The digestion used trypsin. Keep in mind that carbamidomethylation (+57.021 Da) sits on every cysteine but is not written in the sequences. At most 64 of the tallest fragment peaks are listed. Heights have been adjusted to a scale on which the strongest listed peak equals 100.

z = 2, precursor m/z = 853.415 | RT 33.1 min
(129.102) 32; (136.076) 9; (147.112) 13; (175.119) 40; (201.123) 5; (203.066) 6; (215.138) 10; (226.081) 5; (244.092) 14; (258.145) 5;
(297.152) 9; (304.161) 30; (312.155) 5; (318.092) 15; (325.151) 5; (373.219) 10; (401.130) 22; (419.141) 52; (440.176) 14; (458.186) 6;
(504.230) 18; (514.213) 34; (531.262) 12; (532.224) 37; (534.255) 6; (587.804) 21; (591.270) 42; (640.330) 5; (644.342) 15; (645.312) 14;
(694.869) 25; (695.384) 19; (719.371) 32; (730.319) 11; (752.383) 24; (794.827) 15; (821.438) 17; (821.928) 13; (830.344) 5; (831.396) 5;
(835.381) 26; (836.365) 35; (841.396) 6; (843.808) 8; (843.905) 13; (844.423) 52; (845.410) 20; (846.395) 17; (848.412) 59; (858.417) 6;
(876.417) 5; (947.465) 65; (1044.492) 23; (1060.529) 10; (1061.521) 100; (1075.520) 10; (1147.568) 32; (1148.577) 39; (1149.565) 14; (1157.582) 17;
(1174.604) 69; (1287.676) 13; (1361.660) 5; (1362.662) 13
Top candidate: SDDTLLNVEKGTEER 0.99
Formula: C69H116N20O30
Calculated mass: 1704.8166 Da
Share of listed intensity explained: 61%
Bonds covered: 12 of 14
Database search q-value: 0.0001
Neutral mass: 1704.815 Da
Residues whose order the peaks leave open: S1-D2, T12-E13
Explained peaks: y1 175.119; b2 203.066; int(TL) 215.138; int(EK) 258.145; y2 304.161; b3 318.092; b4-H2O 401.130; b4 419.141; a5 504.230; b5-H2O 514.213; y9++ 531.262; b5 532.224; y4 534.255; y10++ 587.804; y5 591.270; y11++ 644.342; b6 645.312; y12++ 694.869; y6 719.371; y13++ 752.383; b8-NH3 841.396; y7 848.412; b8 858.417; y8 947.465; y9-NH3 1044.492; y9 1061.521; y10-NH3 1157.582; y10 1174.604; y11 1287.676